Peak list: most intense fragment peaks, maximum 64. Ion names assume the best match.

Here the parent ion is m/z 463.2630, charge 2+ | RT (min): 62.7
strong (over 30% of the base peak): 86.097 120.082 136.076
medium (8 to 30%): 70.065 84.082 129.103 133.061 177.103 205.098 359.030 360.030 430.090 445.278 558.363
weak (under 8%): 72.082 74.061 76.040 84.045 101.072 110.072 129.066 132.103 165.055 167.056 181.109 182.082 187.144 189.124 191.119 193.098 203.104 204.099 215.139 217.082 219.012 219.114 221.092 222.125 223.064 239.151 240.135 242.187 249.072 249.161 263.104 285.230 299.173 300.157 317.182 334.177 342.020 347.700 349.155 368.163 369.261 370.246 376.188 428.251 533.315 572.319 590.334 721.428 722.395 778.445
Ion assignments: 132.103 (y1 +L); 189.124 (y2 +G); 317.182 (y3 +Q); 445.278 (y4 +K); 558.363 (y5 +I); 721.428 (y6 +Y); 778.445 (y7 +G); 205.098 (b2 +FG); 368.163 (b3 +Y); 299.173 (y3-H2O); 300.157 (y3-NH3); 428.251 (y4-NH3); 177.103 (a2); 193.098 (internal-GY-CO); 221.092 (internal-GY); 242.187 (internal-IK); 334.177 (internal-GYI); 370.246 (internal-IKQ); 84.045 (imm(Q-NH3)); 84.082 (imm(K-NH3)); 86.097 (imm(L/I)); 101.072 (imm(Q)); 120.082 (imm(F)); 136.076 (imm(Y))
Candidate: FGYIKQGL [0.99]
Modifications: none
Elemental formula: C45H68N10O11
Matched intensity: 63%
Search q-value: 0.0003
Protein: NBAS subunit of NRZ tethering complex (NBAS, A2RRP1)
Protein positions: 486-493
Taxon: Homo sapiens
Precursor neutral mass: 924.511 Da
Stretches of unproven order: none

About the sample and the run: Organism of origin: Homo sapiens. Conditions of this sample: extract: MHC class I immunoprecipitated peptides. No digest: the peptides were measured without adding a protease. What were the spectra measured on? orbitrap.